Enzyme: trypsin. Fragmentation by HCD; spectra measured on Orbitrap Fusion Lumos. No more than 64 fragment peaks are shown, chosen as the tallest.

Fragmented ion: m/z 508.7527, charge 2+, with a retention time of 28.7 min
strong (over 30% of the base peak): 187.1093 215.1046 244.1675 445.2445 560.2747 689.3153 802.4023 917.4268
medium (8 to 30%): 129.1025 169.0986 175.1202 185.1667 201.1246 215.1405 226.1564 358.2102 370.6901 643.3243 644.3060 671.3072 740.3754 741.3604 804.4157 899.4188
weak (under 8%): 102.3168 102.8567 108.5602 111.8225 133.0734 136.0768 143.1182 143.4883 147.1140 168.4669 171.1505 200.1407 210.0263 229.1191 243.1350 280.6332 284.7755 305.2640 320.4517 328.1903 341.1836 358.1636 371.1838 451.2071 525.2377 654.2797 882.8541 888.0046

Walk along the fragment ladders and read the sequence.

The precursor's neutral mass is 1015.491 Da, given m/z 508.7527 and charge 2+.

From a start of water plus a proton (19.018), the y ions read from the C-terminal end:
y1 147.1140: +128.0962 = K
y2 244.1675: +97.0535 = P
y3 358.2102: +114.0427 = N
y4 445.2445: +87.0343 = S
y5 560.2747: +115.0302 = D
y6 689.3153: +129.0406 = E
y7 802.4023: +113.0870 = L/I
y8 917.4268: +115.0245 = D
Remaining mass between the last y ion and MH+: 99.07 = V

b series from the N-terminal end, starting value H+ (1.007):
b2 215.1046: +214.0973 = a gap that could be D + V
b3 328.1903: +113.0857 = L/I

Peptide: VDLEDSNPK | calculated mass: 1015.482 Da. Note that the steps do not separate L from I.

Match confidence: near certain
Explained peaks: {"y1": 147.11, "y2": 244.17, "y3": 358.21, "y4": 445.24, "y5": 560.27, "y6": 689.32, "y7": 802.40, "y8": 917.43, "b2": 215.10, "b3": 328.19, "y1-H2O": 129.10, "y2-H2O": 226.16, "y3-NH3": 341.18, "y6-H2O": 671.31, "y8-H2O": 899.42, "a2": 187.11, "internal DL-CO": 201.12, "internal LE-CO": 215.14, "internal DL": 229.12, "internal LE": 243.14, "internal DLE": 358.16}